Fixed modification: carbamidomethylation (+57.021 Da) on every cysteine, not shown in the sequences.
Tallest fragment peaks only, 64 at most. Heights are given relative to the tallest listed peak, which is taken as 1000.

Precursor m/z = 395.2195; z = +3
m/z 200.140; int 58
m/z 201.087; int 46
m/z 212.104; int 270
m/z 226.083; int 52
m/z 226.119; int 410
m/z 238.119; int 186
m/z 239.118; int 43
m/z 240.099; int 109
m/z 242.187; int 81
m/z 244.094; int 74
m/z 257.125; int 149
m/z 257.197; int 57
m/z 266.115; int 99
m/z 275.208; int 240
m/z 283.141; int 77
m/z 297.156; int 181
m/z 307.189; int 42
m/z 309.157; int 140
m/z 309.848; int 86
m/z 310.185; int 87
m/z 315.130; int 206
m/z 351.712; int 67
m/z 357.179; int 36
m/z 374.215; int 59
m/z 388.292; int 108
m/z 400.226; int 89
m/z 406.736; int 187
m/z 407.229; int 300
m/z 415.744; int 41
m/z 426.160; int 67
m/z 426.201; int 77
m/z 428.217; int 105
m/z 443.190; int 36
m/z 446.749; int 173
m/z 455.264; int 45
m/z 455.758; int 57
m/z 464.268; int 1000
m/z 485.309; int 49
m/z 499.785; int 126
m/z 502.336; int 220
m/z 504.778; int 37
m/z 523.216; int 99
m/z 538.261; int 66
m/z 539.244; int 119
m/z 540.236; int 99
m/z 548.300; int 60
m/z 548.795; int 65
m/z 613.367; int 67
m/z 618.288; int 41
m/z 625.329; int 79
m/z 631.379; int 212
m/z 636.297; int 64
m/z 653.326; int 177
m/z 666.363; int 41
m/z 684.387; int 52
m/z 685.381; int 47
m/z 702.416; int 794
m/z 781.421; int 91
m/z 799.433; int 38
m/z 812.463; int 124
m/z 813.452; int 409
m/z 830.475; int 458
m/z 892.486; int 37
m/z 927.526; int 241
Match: ANAPQAENLKK (very high, 99%)
Modifications: none
Formula: C50H86N16O17
Monoisotopic mass: 1182.6357 Da
Error: +0.8 ppm
Explained intensity: 76%
Bond coverage: 8 of 10
Observed mass: 1182.637 Da
Residues the ladder does not order: A1-N2
Matched peaks:
m/z 200.140; int 58; assignment none
m/z 201.087; int 46; assignment internal AE
m/z 212.104; int 270; assignment none
m/z 226.083; int 52; assignment internal EN-H2O
m/z 226.119; int 410; assignment internal PQ
m/z 238.119; int 186; assignment none
m/z 239.118; int 43; assignment none
m/z 240.099; int 109; assignment b3-NH3
m/z 242.187; int 81; assignment internal LK
m/z 244.094; int 74; assignment internal EN
m/z 257.125; int 149; assignment b3
m/z 257.197; int 57; assignment y2-H2O
m/z 266.115; int 99; assignment none
m/z 275.208; int 240; assignment y2
m/z 283.141; int 77; assignment internal NAP
m/z 297.156; int 181; assignment internal APQ
m/z 307.189; int 42; assignment y5-H2O^2+
m/z 309.157; int 140; assignment none
m/z 309.848; int 86; assignment y8^3+
m/z 310.185; int 87; assignment y8^3+ M+1
m/z 315.130; int 206; assignment internal AEN
m/z 351.712; int 67; assignment y6^2+
m/z 357.179; int 36; assignment internal ENL
m/z 374.215; int 59; assignment none
m/z 388.292; int 108; assignment y3
m/z 400.226; int 89; assignment none
m/z 406.736; int 187; assignment y7-H2O^2+
m/z 407.229; int 300; assignment y7-NH3^2+
m/z 415.744; int 41; assignment y7^2+
m/z 426.160; int 67; assignment none
m/z 426.201; int 77; assignment internal PQAE
m/z 428.217; int 105; assignment internal AENL
m/z 443.190; int 36; assignment internal QAEN
m/z 446.749; int 173; assignment none
m/z 455.264; int 45; assignment y8-H2O^2+
m/z 455.758; int 57; assignment y8-NH3^2+
m/z 464.268; int 1000; assignment y8^2+
m/z 485.309; int 49; assignment y4-NH3
m/z 499.785; int 126; assignment y9^2+
m/z 502.336; int 220; assignment y4
m/z 504.778; int 37; assignment none
m/z 523.216; int 99; assignment none
m/z 538.261; int 66; assignment none
m/z 539.244; int 119; assignment none
m/z 540.236; int 99; assignment none
m/z 548.300; int 60; assignment y10-NH3^2+
m/z 548.795; int 65; assignment none
m/z 613.367; int 67; assignment y5-H2O
m/z 618.288; int 41; assignment none
m/z 625.329; int 79; assignment none
m/z 631.379; int 212; assignment y5
m/z 636.297; int 64; assignment none
m/z 653.326; int 177; assignment internal PQAENL
m/z 666.363; int 41; assignment none
m/z 684.387; int 52; assignment none
m/z 685.381; int 47; assignment none
m/z 702.416; int 794; assignment y6
m/z 781.421; int 91; assignment none
m/z 799.433; int 38; assignment none
m/z 812.463; int 124; assignment y7-H2O
m/z 813.452; int 409; assignment y7-NH3
m/z 830.475; int 458; assignment y7
m/z 892.486; int 37; assignment none
m/z 927.526; int 241; assignment y8

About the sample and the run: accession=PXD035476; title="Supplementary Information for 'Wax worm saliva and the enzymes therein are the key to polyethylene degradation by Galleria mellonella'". Sample origin: Galleria mellonella. The study asks whether wax worm (Galleria mellonella larva) saliva and its enzymes oxidize and depolymerize polyethylene. Saliva proteins were profiled by shotgun proteomics, and fractions from size exclusion and ion exchange chromatography were analysed to narrow down candidate oxidases. Conditions of this sample: material: saliva; time: larva; medium: beeswax. The protein sample was treated with trypsin for digestion. The instrument was Q Exactive HF.